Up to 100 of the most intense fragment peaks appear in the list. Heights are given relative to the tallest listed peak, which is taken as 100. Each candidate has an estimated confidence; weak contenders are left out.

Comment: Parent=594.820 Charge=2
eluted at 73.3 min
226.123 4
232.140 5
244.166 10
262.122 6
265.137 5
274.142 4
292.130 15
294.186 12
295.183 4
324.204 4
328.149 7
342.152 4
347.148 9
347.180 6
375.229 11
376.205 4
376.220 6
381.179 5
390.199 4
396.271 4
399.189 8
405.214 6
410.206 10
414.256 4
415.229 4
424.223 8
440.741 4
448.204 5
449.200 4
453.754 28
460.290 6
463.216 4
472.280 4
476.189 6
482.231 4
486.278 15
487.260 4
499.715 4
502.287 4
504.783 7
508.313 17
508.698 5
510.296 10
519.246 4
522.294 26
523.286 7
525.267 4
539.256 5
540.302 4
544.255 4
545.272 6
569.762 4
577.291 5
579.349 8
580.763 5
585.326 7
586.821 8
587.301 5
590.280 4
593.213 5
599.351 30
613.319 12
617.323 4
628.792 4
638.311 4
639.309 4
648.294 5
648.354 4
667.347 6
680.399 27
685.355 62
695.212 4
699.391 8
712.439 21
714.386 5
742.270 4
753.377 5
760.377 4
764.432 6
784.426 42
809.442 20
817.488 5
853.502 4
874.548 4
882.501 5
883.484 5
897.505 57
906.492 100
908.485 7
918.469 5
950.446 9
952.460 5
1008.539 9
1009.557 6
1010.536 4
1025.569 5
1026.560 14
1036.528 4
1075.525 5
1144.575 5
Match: YQLVYFLDK [99%]
Modified residues: none | Elemental formula: C59H85N11O15 | Share of listed intensity explained: 27% | Bonds covered: 5 of 8 | Protein's organism: Homo sapiens | Precursor neutral mass: 1187.625 Da | Cleavage: one end was not made by the enzyme | Order not fixed by the main ion series: F6-K9
Fragment assignments: y4 = 522.294, y5 = 685.355, y6 = 784.426, y7 = 897.505, y8 = 1025.569, b2 = 292.130, b3 = 405.214, b5 = 667.347, y7-NH3++ = 440.741, y8-NH3 = 1008.539, b4-NH3 = 487.260, internal VYF = 410.206, internal YFL = 424.223

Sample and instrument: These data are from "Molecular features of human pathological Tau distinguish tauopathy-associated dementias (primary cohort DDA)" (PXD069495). Sample organism: Homo sapiens. Experimental condition: material: cerebral cortex; clinical group: Alzheimer disease; extract: sarkosyl-insoluble fraction. The protease here was trypsin. The instrument was timsTOF Pro.